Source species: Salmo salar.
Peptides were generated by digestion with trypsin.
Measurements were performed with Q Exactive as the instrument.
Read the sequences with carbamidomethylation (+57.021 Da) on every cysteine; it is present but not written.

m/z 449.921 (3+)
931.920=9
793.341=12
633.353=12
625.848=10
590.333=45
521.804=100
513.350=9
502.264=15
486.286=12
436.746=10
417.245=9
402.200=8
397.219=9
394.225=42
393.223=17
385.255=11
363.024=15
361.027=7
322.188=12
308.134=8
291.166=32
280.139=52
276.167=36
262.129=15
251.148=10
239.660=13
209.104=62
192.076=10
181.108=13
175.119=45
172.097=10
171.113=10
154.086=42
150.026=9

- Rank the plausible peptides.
  PAHAVITRPETR
Confidence: high

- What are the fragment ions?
  175.119	y1
276.167	y2
502.264	y4
436.746	y7²⁺
486.286	y8²⁺
521.804	y9²⁺
590.333	y10²⁺
625.848	y11²⁺
280.139	int AHA

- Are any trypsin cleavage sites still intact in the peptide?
  Missed sites: 0.

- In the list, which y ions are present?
  y1, y2, y4, y7, y8, y9, y10 and y11.